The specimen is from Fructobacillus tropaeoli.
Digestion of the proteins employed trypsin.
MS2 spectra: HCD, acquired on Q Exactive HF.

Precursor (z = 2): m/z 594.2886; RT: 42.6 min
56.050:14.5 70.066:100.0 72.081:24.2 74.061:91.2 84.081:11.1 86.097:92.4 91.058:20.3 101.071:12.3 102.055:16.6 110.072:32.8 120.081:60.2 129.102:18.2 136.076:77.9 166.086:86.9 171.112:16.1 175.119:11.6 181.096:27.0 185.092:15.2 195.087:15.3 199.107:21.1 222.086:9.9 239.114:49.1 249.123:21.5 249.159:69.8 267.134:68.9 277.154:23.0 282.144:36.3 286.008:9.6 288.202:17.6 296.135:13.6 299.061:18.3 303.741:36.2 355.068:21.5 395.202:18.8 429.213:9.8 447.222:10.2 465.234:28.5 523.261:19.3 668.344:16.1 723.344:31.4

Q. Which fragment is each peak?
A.
- 70.066: immonium P
- 72.081: immonium V
- 74.061: a1
- 101.071: immonium Q
- 102.055: immonium E
- 110.072: immonium H
- 120.081: immonium F
- 166.086: y1
- 171.112: int PT-CO
- 181.096: int PT-H2O
- 195.087: int HG
- 199.107: int PT
- 239.114: b2
- 249.123: y2-H2O
- 267.134: y2
- 296.135: b3
- 395.202: b4
- 447.222: y4-H2O
- 465.234: y4
- 523.261: b5
- 723.344: b7

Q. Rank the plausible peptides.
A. THGVQAEPTTF (confident)

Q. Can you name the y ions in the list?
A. y1, y2 and y4.

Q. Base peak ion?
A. At m/z 70.066: immonium P, corresponding to the immonium ion of proline.

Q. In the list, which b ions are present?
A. b2, b3, b4, b5 and b7.